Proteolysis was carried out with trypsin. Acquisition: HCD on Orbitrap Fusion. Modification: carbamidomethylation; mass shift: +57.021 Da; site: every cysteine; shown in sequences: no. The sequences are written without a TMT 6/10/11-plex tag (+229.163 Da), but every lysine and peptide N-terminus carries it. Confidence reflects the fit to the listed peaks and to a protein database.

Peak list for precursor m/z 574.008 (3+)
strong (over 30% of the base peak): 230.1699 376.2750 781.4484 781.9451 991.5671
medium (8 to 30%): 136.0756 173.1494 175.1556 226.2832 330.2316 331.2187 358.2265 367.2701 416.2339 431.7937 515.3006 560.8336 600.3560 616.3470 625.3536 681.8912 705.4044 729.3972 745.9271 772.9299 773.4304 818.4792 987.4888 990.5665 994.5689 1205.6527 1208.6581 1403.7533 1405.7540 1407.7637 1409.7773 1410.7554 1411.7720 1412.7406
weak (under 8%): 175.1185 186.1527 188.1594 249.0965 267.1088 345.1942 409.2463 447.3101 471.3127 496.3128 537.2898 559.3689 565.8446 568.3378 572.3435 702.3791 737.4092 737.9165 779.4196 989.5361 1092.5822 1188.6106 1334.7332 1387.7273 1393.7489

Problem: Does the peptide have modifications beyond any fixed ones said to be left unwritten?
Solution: No reportable modification.

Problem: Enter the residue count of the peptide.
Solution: It has 8 residues.

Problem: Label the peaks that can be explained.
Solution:
230.1699  cleaved tag
376.2750  y1+
681.8912  y7++
358.2265  b1+
616.3470  y6-H2O++
330.2316  a1+
625.3536  y6++
367.2701  y2++
560.8336  y5++
431.7937  y3++
987.4888  b6+
729.3972  b4+
600.3560  b3+
471.3127  b2+
496.3128  y4++
568.3378  prec-NH3+++

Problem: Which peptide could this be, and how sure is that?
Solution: QLEEEEKK
Match probability: 0.99